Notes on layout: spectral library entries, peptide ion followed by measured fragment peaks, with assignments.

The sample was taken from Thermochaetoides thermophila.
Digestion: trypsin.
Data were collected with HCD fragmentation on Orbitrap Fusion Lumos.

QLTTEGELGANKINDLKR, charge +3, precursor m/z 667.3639
"185.092","89"
"186.123","75"
"196.144","179"
"197.128","245"
"203.121","218"
"214.118","77"
"214.154","404" <a2>
"216.101","207"
"218.149","225"
"224.139","133" <b2-H2O>
"226.118","83"
"228.133","93"
"242.149","111" <b2>
"273.134","94"
"288.134","125"
"297.155","87"
"299.102","133"
"301.129","130"
"310.175","186"
"316.129","303"
"322.155","69"
"325.186","91" <b3-H2O>
"326.171","84" <b3-NH3>
"331.233","117"
"359.134","234"
"383.203","153"
"391.197","126"
"399.166","69"
"409.207","135"
"411.198","337"
"416.298","163" <y3>
"417.176","111"
"494.296","120"
"496.254","204"
"510.263","99"
"514.297","466" <y4-NH3>
"538.259","116"
"541.296","76"
"555.285","115"
"564.828","226" <y10^2+>
"591.300","215"
"607.317","92"
"616.300","156"
"621.368","175" <y11^2+>
"623.345","152"
"630.325","90"
"633.328","68"
"645.366","288" <y5>
"651.345","97"
"655.357","68"
"655.686","177"
"661.359","617" <precursor-H2O^3+>
"701.352","127"
"714.401","498" <y13^2+>
"730.372","89"
"735.370","68"
"741.343","81" <b7-H2O>
"756.381","74"
"758.451","308" <y6>
"770.416","125"
"778.922","331" <y14^2+>
"817.404","246"
"818.406","461"
"820.423","180"
"820.481","248"
"829.443","323" <y15^2+>
"837.418","155"
"837.919","848"
"838.420","999"
"850.948","116"
"870.963","93" <y16-H2O^2+>
"879.969","640" <y16^2+>
"886.444","258"
"886.545","139" <y7>
"900.931","67"
"901.439","92"
"911.444","68" <b9-H2O>
"916.473","119"
"917.473","208"
"919.444","133"
"932.983","80"
"935.454","124"
"939.454","81"
"957.540","68"
"985.455","86"
"1000.588","99" <y8>
"1017.516","168"
"1018.522","591"
"1044.481","113"
"1049.442","64"
"1063.516","73"
"1068.517","73"
"1111.619","72" <y10-NH3>
"1128.647","235" <y10>
"1147.563","87"
"1181.539","106"
"1231.593","130"
"1241.734","69" <y11>
"1263.637","238"
"1264.640","477"
Estimated confidence: 0.99